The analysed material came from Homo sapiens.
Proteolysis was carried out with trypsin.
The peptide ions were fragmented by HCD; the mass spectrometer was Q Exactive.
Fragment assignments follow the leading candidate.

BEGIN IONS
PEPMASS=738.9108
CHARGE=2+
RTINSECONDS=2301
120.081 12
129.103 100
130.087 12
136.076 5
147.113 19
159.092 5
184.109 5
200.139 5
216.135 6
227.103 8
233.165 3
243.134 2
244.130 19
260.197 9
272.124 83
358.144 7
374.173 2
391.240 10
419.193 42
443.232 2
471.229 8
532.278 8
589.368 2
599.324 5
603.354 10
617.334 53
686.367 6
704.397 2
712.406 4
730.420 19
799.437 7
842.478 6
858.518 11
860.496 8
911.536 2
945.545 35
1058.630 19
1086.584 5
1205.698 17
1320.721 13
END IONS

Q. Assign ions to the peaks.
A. y_1 (147.113) | y_2 (260.197) | y_3 (391.240) | y_5 (617.334) | y_6 (730.420) | y_7 (858.518) | y_8 (945.545) | y_9 (1058.630) | y_10 (1205.698) | y_10++ (603.354) | y_11 (1320.721) | b_2 (272.124) | b_3 (419.193) | b_4 (532.278) | b_7 (860.496) | b_9 (1086.584) | y_1-NH3 (130.087) | y_5-H2O (599.324) | y_6-H2O (712.406) | b_7-H2O (842.478) | a_1 (129.103) | a_2 (244.130) | internal SK (216.135) | internal PE (227.103) | internal PEM (358.144) | internal EML (374.173) | internal LPEM (471.229) | immonium F (120.081)

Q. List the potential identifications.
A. (+57.02)-VDFLSKLPEMLK
Reliability: 0.90

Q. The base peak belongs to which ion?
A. The annotation at m/z 129.103 is a_1, which stands for the first residue (V), charge 1+, minus CO.